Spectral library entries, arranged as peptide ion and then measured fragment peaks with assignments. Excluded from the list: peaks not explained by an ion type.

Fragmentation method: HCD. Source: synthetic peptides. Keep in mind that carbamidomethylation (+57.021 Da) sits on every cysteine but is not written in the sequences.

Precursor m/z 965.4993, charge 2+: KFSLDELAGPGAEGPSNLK
MZ=129.1017|INT=10.8 <y1-18>
MZ=260.1961|INT=7.5 <y2>
MZ=276.1700|INT=9.5 <b2>
MZ=363.2010|INT=3.9 <b3>
MZ=476.2906|INT=5.6 <b4>
MZ=558.3233|INT=7.5 <y5>
MZ=591.3151|INT=32.6 <b5>
MZ=615.3445|INT=42.7 <y6>
MZ=720.3589|INT=15.2 <b6>
MZ=744.3807|INT=12.9 <y7>
MZ=805.4494|INT=4.8 <a7>
MZ=815.4291|INT=6.0 <y8>
MZ=833.4424|INT=41.9 <b7>
MZ=872.4568|INT=5.5 <y9>
MZ=892.4478|INT=23.3 <b18^2>
MZ=892.9445|INT=28.5 <y18-17^2>
MZ=901.4536|INT=20.1 <y18^2>
MZ=904.4797|INT=74.1 <b8>
MZ=943.4730|INT=7.9 <b9-18>
MZ=952.4751|INT=4.2 <y10-17>
MZ=956.5013|INT=63.4 <p-18^2>
MZ=956.9937|INT=100.0 <p-17^2>
MZ=961.4990|INT=40.2 <b9>
MZ=969.4976|INT=47.6 <y10>
MZ=1009.4948|INT=5.1 <y11-17>
MZ=1026.5209|INT=86.5 <y11>
MZ=1097.5560|INT=46.1 <y12>
MZ=1186.6146|INT=10.6 <b12>
MZ=1210.6603|INT=15.7 <y13>
MZ=1315.6643|INT=21.3 <b13>
MZ=1339.6747|INT=19.9 <y14>
MZ=1372.6659|INT=4.3 <b14>
MZ=1454.7244|INT=7.0 <y15>
MZ=1654.8375|INT=6.2 <y17>
Est. probability: 99%

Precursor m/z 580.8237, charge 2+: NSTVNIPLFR
MZ=120.0804|INT=2.4 <imm(F)>
MZ=173.1280|INT=3.3 <TV-28 internal>
MZ=174.0873|INT=13.5 <a2>
MZ=175.1186|INT=5.4 <y1>
MZ=183.1485|INT=5.2 <IP-28 internal>
MZ=201.1234|INT=6.0 <TV internal>
MZ=202.0821|INT=31.5 <b2>
MZ=211.1438|INT=6.6 <IP internal>
MZ=275.1343|INT=2.5 <a3>
MZ=285.1190|INT=25.3 <b3-18>
MZ=286.1037|INT=2.3 <b3-17>
MZ=303.1290|INT=12.2 <b3>
MZ=315.1663|INT=3.3 <TVN internal>
MZ=358.2119|INT=4.6 <PLF internal>
MZ=384.1874|INT=23.8 <b4-18>
MZ=402.1991|INT=5.6 <b4>
MZ=471.2816|INT=20.3 <y8-18^2>
MZ=480.2862|INT=3.7 <y8^2>
MZ=499.2118|INT=5.6 <b5-17>
MZ=515.2948|INT=2.8 <y4-17>
MZ=516.2415|INT=5.3 <b5>
MZ=523.8028|INT=4.8 <y9^2>
MZ=532.3237|INT=100.0 <y4>
MZ=571.8231|INT=14.9 <p-18^2>
MZ=601.3289|INT=3.1 <a6>
MZ=611.3152|INT=5.8 <b6-18>
MZ=612.2978|INT=9.1 <b6-17>
MZ=629.3245|INT=14.3 <b6>
MZ=645.4072|INT=18.2 <y5>
MZ=759.4504|INT=90.8 <y6>
MZ=858.5191|INT=50.4 <y7>
MZ=959.5660|INT=37.1 <y8>
Est. probability: 99%